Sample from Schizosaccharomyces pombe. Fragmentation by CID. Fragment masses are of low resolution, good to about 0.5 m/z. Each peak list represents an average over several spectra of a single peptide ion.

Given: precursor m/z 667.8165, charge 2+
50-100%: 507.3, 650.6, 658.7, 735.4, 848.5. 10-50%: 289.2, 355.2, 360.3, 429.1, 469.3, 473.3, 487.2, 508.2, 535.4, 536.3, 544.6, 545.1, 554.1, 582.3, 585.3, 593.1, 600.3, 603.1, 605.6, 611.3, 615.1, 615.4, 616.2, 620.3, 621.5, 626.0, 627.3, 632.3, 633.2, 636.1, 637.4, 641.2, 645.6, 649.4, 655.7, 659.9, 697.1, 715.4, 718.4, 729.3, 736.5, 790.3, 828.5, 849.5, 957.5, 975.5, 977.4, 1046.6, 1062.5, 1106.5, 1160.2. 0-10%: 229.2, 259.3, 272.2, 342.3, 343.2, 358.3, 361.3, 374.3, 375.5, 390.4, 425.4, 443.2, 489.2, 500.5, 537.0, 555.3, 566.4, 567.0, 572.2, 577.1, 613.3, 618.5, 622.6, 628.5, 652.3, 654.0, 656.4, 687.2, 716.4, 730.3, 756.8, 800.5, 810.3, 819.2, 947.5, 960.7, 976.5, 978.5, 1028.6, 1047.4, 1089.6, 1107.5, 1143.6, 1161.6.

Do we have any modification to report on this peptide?
Yes, this peptide has oxidation on M8.

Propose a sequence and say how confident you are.
LDEELDLM(ox)ANR
How sure: high

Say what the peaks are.
289.2: y2, 360.3: y3, 507.3: y4, 620.3: y5, 735.4: y6, 848.5: y7, 977.4: y8, 1106.5: y9, 611.3: y10++, 229.2: b2, 358.3: b3, 487.2: b4, 600.3: b5, 715.4: b6, 828.5: b7, 975.5: b8, 1046.6: b9, 272.2: y2-NH3, 342.3: y3-H2O, 343.2: y3-NH3, 718.4: y6-NH3, 1089.6: y9-NH3, 469.3: b4-H2O, 582.3: b5-H2O, 957.5: b8-H2O, 1028.6: b9-H2O, 1143.6: b10-NH3, 800.5: a7, 947.5: a8, 658.7: parent-H2O++, 361.3: y3 M+1, 508.2: y4 M+1, 716.4: b6 M+1, 736.5: y6 M+1, 849.5: y7 M+1, 976.5: b8 M+1, 978.5: y8 M+1, 1047.4: b9 M+1, 1107.5: y9 M+1

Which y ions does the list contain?
y2, y3, y4, y5, y6, y7, y8, y9 and y10.

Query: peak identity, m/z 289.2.
The signal at m/z 289.2 corresponds to y2, namely the last 2 residues (NR), charge 1+.

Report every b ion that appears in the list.
b2, b3, b4, b5, b6, b7, b8 and b9.